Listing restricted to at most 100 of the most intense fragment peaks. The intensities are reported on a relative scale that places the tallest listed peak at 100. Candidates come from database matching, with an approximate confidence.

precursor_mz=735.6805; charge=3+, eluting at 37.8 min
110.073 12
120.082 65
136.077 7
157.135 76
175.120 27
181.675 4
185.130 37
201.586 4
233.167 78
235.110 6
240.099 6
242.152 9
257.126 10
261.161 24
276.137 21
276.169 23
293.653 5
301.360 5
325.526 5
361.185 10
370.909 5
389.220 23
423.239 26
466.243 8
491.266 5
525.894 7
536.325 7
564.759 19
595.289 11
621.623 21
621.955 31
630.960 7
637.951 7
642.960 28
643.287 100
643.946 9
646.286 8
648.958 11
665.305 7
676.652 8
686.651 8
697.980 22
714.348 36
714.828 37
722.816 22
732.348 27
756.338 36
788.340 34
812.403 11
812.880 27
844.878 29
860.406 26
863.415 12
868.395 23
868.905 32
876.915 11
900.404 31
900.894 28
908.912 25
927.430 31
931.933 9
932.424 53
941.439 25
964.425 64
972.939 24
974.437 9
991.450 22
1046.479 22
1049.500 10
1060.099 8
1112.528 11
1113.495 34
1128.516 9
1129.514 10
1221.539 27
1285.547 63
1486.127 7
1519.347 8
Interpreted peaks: {"175.120": "y1", "466.243": "y3", "595.289": "y4", "732.348": "y5", "860.406": "y6", "991.450": "y7", "1128.516": "y8", "564.759": "y8++", "646.286": "y9++", "714.828": "y10++", "788.340": "y11++", "844.878": "y12++", "908.912": "y13++", "972.939": "y14++", "1046.479": "y15++", "261.161": "b2", "389.220": "b3", "714.348": "y5-H2O", "974.437": "y7-NH3", "756.338": "y11-CH4SO++", "812.880": "y12-CH4SO++", "876.915": "y13-CH4SO++", "900.404": "y13-NH3++", "964.425": "y14-NH3++", "233.167": "a2", "110.073": "imm. H", "120.082": "imm. F", "136.077": "imm. Y", "1129.514": "y8 M+1"}
Sequence: LFQQIM(+15.99)HYHMQHEQYR - very high
PTMs: oxidation on M6
Elemental formula: C98H141N29O26S2
Calculated mass: 2204.0044 Da
Mass error: +6.9 ppm
Protein's organism: Homo sapiens
Neutral mass: 2204.020 Da
Residues the ladder does not order: Q14-Y15

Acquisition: Source species: Homo sapiens. Enzymatic digestion was performed using trypsin. Tandem mass spectra were obtained by HCD.